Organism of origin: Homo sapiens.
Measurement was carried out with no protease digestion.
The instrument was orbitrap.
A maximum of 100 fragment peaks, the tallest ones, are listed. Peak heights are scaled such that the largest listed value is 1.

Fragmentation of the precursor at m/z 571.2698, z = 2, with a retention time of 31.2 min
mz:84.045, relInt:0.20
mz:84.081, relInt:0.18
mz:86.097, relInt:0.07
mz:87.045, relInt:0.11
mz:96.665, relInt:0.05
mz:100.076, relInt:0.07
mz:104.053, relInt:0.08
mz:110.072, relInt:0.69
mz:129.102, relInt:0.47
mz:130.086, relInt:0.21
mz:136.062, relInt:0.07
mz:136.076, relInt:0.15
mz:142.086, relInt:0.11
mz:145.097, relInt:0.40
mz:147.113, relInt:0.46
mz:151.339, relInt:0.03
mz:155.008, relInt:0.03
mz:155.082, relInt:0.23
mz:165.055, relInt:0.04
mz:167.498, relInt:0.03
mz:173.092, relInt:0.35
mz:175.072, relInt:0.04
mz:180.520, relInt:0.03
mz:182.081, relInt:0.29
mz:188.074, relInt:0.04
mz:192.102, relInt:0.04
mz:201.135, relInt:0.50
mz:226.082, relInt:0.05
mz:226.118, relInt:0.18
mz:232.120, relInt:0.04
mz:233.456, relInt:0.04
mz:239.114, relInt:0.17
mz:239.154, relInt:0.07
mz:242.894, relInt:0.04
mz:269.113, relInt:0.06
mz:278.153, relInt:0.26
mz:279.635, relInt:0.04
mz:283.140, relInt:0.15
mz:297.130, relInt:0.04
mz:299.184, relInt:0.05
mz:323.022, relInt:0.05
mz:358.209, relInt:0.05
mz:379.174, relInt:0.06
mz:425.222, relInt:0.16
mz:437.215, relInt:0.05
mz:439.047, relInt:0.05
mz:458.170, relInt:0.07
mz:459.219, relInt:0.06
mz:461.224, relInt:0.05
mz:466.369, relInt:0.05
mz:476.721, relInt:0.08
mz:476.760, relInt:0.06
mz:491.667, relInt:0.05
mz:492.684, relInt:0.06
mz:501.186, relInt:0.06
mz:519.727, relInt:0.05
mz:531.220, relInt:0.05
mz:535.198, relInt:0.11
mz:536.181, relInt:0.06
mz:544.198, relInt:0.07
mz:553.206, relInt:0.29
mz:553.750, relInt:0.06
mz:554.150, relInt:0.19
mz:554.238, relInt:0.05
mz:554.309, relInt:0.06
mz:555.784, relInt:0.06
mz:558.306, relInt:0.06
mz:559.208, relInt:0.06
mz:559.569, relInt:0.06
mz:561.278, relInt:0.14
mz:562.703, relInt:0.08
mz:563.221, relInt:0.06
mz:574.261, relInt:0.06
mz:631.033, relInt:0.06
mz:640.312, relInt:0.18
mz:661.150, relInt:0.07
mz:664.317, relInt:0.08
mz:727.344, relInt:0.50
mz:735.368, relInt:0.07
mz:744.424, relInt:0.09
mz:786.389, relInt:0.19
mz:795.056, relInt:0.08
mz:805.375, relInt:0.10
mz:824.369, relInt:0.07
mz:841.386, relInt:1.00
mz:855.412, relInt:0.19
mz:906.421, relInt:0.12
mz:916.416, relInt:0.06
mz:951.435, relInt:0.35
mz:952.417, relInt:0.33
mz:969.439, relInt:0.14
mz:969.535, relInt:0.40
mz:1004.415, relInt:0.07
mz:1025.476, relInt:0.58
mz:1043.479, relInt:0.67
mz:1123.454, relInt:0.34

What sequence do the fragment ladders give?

With m/z 571.2698 and charge 2+, the precursor has a neutral mass of 1140.525 Da.

The y-ion series, read from the C-terminus, with a start of 19.018 (water plus a proton):
y1 147.113: +128.095 = K
y2 278.153: +131.040 = M
y3 425.222: +147.069 = F
y5 640.312: +215.090 = a mass that would fit N + T, or Q + S
y6 727.344: +87.032 = S
y7 841.386: +114.042 = N
y8 969.439: +128.053 = Q
Intact peptide (MH+) less the final y ion: 172.09 = a mass that would fit A + T

That gives [172.09]QNS[215.090]FMK; these steps do not settle the rest.

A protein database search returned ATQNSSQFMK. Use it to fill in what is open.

AT weighs 172.085, for the gap of 172.09.
SQ weighs 215.091, for the gap of 215.090.
Peptide mass: 1140.523 Da (calculated).

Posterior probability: 0.99
Assignments: 147.113 y1, 278.153 y2, 425.222 y3, 640.312 y5, 727.344 y6, 841.386 y7, 969.439 y8, 173.092 b2, 129.102 y1-H2O, 130.086 y1-NH3, 951.435 y8-H2O, 952.417 y8-NH3, 155.082 b2-H2O, 283.140 b3-H2O, 145.097 a2, 84.045 immonium Q-NH3, 84.081 immonium K-NH3, 104.053 immonium M